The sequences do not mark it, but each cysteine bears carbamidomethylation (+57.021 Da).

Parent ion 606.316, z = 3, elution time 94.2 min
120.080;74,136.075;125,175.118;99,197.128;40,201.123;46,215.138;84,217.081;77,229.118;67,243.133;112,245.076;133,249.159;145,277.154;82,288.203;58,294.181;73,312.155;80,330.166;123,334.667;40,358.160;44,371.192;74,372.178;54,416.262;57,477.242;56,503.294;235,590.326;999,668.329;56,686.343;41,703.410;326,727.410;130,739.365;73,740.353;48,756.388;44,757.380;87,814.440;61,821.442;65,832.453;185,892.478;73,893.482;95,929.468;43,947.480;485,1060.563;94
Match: IEQLN[Deamidated]SAIDEISSQLR
Reliability: likely
Other possibilities: IEQ[Deamidated]LNSAIDEISSQLR, long shot
The doubt is over which residue is modified.
Measured neutral mass: 1815.926 Da
Fragment annotation (top candidate):
| m/z | ion |
|---|---|
| 175.118 | y1 |
| 288.203 | y2 |
| 416.262 | y3 |
| 503.294 | y4 |
| 590.326 | y5 |
| 703.410 | y6 |
| 832.453 | y7 |
| 947.480 | y8 |
| 1060.563 | y9 |
| 243.133 | b2 |
| 371.192 | b3 |
| 757.380 | b7 |
| 814.440 | y7-18 |
| 929.468 | y8-18 |
| 668.329 | b6-18 |
| 739.365 | b7-18 |
| 740.353 | b7-17 |
| 215.138 | a2 |
| 201.123 | int IS |
| 217.081 | int DE-28 |
| 229.118 | int LN[Deamidated] |
| 245.076 | int DE |
| 312.155 | int EIS-18 |
| 330.166 | int EIS |
| 358.160 | int IDE |

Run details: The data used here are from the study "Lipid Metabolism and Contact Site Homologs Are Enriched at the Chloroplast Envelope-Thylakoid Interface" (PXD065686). organism=Lathyrus oleraceus. The sample: material: chloroplast membrane fraction; extract: sucrose gradient membrane fraction, in-gel tryptic digest. The protease used was trypsin. Measured on Orbitrap Eclipse.